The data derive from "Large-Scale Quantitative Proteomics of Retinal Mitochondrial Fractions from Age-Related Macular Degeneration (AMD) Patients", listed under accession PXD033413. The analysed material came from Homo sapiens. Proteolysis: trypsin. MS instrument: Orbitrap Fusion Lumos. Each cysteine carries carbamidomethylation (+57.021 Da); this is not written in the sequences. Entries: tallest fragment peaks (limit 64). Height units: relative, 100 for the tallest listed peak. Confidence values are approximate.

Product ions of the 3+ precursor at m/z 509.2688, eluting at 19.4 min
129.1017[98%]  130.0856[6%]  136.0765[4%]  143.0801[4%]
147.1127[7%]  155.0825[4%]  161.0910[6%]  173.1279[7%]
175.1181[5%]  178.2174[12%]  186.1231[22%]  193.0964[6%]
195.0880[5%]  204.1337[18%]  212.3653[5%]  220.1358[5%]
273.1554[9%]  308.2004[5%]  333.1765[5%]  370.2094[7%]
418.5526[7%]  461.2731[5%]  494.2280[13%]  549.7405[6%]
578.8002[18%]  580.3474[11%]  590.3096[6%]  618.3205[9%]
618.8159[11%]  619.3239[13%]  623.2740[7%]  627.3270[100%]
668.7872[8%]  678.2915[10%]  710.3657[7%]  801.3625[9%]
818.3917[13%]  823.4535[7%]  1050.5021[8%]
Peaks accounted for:
147.1127: y1 +K
204.1337: y2 +G
333.1765: y3 +E
461.2731: y4 +K
590.3096: y5 +E
818.3917: y7 +NN
578.8002: y10²⁺ +PLQ
627.3270: y11²⁺ +P
418.5526: y11³⁺
273.1554: b3 +SGK
370.2094: b4 +P
580.3474: b6 +PL
129.1017: y1-H2O
130.0856: y1-NH3
186.1231: y2-H2O
618.3205: y11-H2O²⁺
618.8159: y11-NH3²⁺
Leading candidate: SGKPPLQNNEKEGK (0.99)
PTMs: none | Precursor error: -3.3 ppm | Matched intensity: 70% | Bond coverage: 9 of 13 | Taxon: Homo sapiens | Order taken from the database: S1-K3, P5-L6